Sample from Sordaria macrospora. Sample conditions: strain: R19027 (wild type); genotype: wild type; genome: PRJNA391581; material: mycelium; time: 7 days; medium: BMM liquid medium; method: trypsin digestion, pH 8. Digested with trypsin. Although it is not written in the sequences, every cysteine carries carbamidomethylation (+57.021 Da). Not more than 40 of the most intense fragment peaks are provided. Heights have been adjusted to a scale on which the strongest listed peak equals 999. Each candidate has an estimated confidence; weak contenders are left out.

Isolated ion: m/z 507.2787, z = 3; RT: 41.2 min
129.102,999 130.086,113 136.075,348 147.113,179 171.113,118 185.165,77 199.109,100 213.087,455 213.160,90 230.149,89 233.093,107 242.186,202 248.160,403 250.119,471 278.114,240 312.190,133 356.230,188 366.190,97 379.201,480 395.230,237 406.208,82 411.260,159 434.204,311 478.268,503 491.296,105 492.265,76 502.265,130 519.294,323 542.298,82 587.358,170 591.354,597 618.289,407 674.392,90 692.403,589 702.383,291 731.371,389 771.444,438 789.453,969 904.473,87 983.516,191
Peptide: LKNYPDPTLVMTK
ID confidence: 0.99
PTMs: none | Chemical formula: C69H114N16O20S | Mass error: +1.8 ppm | Intensity explained: 89% | Bonds covered: 11 of 12 | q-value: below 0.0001 | Species: Sordaria macrospora | Observed mass: 1518.814 Da | Order taken from the database: L1-K2
Assigned peaks: y1-H2O (129.102), y1-NH3 (130.086), Imm-Y (136.075), y1 (147.113), internal PT-CO (171.113), internal LV-CO (185.165), internal PT (199.109), internal PD (213.087), internal LV (213.160), y2-H2O (230.149), internal MT (233.093), b2 (242.186), y2 (248.160), internal NY-CO (250.119), internal NY (278.114), internal PTL (312.190), b3 (356.230), b6++ (366.190), y3 (379.201), y7++ (395.230), internal KNY (406.208), internal PTLV (411.260), y4 (478.268), a4 (491.296), y9-H2O++ (492.265), b4-NH3 (502.265), b4 (519.294), internal PTLVM (542.298), y5 (591.354), y6-H2O (674.392), y6 (692.403), b6 (731.371), y7-H2O (771.444), y7 (789.453), y8 (904.473), y9-H2O (983.516)